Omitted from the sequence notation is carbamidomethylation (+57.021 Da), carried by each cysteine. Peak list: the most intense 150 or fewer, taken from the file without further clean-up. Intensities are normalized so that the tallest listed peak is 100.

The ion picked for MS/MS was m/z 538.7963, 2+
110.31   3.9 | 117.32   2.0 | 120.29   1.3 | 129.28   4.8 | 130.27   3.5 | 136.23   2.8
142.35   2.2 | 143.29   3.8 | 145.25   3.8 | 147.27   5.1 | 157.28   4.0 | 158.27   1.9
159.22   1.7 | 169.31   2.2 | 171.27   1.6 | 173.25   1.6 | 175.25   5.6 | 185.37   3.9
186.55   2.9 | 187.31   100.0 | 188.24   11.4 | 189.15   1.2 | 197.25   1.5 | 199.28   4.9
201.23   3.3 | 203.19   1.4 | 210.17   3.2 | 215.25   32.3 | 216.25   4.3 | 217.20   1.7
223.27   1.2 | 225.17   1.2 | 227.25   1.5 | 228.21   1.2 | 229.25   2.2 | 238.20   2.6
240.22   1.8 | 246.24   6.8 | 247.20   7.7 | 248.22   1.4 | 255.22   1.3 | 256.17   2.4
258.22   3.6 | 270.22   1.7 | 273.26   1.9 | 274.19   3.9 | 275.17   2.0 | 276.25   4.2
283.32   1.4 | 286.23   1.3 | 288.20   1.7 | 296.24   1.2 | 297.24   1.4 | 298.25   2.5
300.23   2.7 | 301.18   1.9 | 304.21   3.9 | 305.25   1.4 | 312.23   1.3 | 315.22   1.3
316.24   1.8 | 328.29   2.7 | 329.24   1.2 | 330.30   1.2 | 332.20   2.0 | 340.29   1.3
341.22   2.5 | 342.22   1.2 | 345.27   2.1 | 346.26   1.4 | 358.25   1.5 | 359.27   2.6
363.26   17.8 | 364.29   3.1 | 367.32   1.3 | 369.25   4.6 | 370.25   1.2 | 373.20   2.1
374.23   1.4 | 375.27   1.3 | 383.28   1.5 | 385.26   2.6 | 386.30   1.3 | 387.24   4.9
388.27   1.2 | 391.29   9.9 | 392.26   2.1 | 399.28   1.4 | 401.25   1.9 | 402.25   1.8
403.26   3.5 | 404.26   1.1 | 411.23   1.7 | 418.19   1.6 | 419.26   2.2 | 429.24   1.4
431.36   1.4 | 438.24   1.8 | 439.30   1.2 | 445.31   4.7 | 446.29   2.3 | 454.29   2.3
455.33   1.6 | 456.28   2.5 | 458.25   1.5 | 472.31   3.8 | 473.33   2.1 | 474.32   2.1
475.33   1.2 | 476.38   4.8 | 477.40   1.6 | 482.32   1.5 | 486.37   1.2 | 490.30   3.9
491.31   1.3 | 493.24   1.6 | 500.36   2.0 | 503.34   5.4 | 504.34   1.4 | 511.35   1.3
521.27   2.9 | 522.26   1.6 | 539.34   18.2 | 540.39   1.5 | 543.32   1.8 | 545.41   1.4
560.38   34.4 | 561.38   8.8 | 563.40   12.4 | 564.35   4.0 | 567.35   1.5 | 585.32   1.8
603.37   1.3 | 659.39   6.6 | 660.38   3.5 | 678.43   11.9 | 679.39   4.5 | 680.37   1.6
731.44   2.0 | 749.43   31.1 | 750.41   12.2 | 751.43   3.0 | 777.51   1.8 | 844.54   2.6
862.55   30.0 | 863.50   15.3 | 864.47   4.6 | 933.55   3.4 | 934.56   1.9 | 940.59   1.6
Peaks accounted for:
187.31: a_2
215.25: b_2
749.43: y_7
862.55: y_8
363.26: y_3
863.50: y_8 M+1
563.40: y_5
750.41: y_7 M+1
678.43: y_6
147.27: y_1
476.38: y_4
679.39: y_6 M+1
276.25: y_2
564.35: y_5 M+1
258.22: y_2-H2O
364.29: y_3 M+1
328.29: b_3
300.23: a_3
844.54: y_8-H2O
345.27: y_3-H2O
731.44: y_7-H2O
477.40: y_4 M+1
Possible identities:
1. TLIADSLSEK	0.99
Modifications: none; Formula: C46H81N11O18; Theoretical neutral mass: 1075.5761 Da; Mass error: +1.8 ppm; Matched intensity: 45%; Protein: NAD-specific glutamate dehydrogenase (Tb09.160.4310, Q38EX6); Taxon: Trypanosoma brucei; Neutral mass: 1075.578 Da

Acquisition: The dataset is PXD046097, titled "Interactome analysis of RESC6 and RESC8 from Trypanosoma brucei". Sample: Trypanosoma brucei. Recorded for this sample: strain: procyclic form 29-13; material: mitochondrial extract; extract: streptavidin pulldown of biotinylated proteins; genotype: RESC8-TurboID, RESC14 RNAi. Proteins were cut into peptides with trypsin. Instrument used: Orbitrap Fusion Lumos. Fragmentation used: HCD. Fragment tolerance: 0.5 m/z.